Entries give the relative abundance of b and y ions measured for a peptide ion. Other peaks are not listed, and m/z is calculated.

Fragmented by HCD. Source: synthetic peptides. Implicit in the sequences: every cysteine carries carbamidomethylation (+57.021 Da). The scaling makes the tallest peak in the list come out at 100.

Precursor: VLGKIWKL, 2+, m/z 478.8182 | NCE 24
132.102 6 y1
213.160 39 b2
260.197 7 y2
270.181 2 b3
372.742 17 y6²⁺
398.276 4 b4
413.271 18 b7²⁺
429.284 36 y7²⁺
446.276 8 y3
511.360 5 b5
559.360 9 y4
687.455 3 y5
697.440 9 b6
744.477 100 y6
825.535 4 b7
857.561 18 y7

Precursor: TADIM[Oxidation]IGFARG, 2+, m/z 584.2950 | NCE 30
173.092 39 b2
232.140 5 y2
288.119 74 b3
303.178 16 y3
384.197 13 y7²⁺
401.203 13 b4
440.739 16 y8²⁺
450.246 18 y4
507.267 100 y5
533.771 5 y10²⁺
548.238 18 b5
620.352 68 y6
661.323 8 b6
767.387 87 y7
865.412 5 b8
880.471 21 y8
995.498 50 y9

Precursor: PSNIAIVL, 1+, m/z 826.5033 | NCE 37
185.092 12 b2
231.170 3 y2
299.135 100 b3
412.219 37 b4
483.256 39 b5
596.340 5 b6

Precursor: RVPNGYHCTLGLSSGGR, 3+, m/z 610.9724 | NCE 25
412.712 33 b7²⁺
492.727 67 b8²⁺
543.251 67 b9²⁺
599.793 67 b10²⁺
633.331 100 y7
746.416 33 y8
847.463 33 y9
1007.494 33 y10

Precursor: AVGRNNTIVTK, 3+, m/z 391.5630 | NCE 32
147.113 55 y1
171.113 22 b2
248.160 100 y2
306.664 2 b6²⁺
347.229 36 y3
384.235 2 b4
460.313 11 y4
498.278 3 b5
501.788 71 y9²⁺
551.322 15 y10²⁺
561.361 2 y5
612.321 15 b6
713.369 6 b7

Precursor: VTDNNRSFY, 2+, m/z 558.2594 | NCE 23
182.081 29 y1
201.123 35 b2
316.150 3 b3
329.150 8 y2
394.188 3 b7²⁺
416.182 2 y3
430.193 2 b4
458.201 2 y7²⁺
467.723 14 b8²⁺
508.725 20 y8²⁺
572.283 4 y4
686.326 8 y5
700.337 5 b6
787.369 13 b7
800.369 20 y6
915.396 100 y7
934.438 29 b8
1016.443 53 y8

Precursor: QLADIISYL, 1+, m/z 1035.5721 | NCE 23
242.150 7 b2
313.187 6 b3
382.197 4 y3
428.214 26 b4
495.281 11 y4
541.298 92 b5
608.365 6 y5
654.382 100 b6
723.392 23 y6
741.414 50 b7
794.429 5 y7
904.477 64 b8

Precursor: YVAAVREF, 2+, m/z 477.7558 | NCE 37
166.086 3 y1
263.139 12 b2
334.176 2 b3
451.230 4 y3
550.298 9 y4
621.336 20 y5
692.373 100 y6
791.441 11 y7

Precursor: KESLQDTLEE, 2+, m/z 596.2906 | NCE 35
148.060 100 y1
258.145 10 b2
277.103 19 y2
345.177 5 b3
351.177 6 b6²⁺
401.701 10 b7²⁺
458.261 10 b4
586.320 18 b5
701.346 25 b6
802.394 35 b7
915.478 29 b8
1044.521 14 b9

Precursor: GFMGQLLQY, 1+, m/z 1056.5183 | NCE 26
205.097 3 b2
310.140 23 y2
336.138 13 b3
393.159 8 b4
423.224 11 y3
521.218 32 b5
536.308 14 y4
634.302 100 b6
664.366 5 y5
721.388 5 y6
747.386 75 b7
852.428 7 y7
875.444 37 b8

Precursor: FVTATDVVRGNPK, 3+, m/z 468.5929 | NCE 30
147.113 5 y1
244.166 12 y2
247.144 11 b2
385.238 5 y7²⁺
415.230 2 y4
442.751 2 y8²⁺
493.275 18 y9²⁺
528.793 18 y10²⁺
571.331 4 y5
579.317 100 y11²⁺
628.852 10 y12²⁺
670.399 4 y6
769.468 3 y7
884.495 5 y8
985.543 8 y9
1056.580 2 y10